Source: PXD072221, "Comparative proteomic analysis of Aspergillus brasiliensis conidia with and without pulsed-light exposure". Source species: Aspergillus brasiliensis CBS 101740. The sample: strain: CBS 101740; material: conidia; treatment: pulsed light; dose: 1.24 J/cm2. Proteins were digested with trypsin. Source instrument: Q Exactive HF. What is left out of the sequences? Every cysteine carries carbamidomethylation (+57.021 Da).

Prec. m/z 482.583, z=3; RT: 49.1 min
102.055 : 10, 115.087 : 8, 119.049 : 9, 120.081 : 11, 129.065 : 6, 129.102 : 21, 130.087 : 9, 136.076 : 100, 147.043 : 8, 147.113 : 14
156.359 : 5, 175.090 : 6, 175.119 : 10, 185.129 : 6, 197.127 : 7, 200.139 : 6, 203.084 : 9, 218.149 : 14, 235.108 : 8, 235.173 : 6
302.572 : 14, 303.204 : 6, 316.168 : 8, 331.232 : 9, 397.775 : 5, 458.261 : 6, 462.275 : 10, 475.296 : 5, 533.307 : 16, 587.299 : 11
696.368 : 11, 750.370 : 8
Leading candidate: KSELEYYAMLAK
Conf.: 0.99
Calculated monoisotopic mass: 1444.7272 Da | Protein match: Ribosomal protein eL8/eL30/eS12/Gadd45 domain-containing protein (ASPBRDRAFT_186548, A0A1L9U6N6) | Position in protein: 55-66 | Measured neutral mass: 1444.727 Da | Residues whose order the peaks leave open: K1-L4
Fragment assignments:
Y immonium	136.076
y1-18	129.102
y5	533.307
y2	218.149
y1	147.113
b5	587.299
y6	696.368
y4	462.275
E immonium	102.055
y3	331.232
y1-17	130.087
AM internal	203.084
b6	750.370
YA internal	235.108
AML internal	316.168
b4	458.261
LA internal	185.129
y2-18	200.139
AM-28 internal	175.090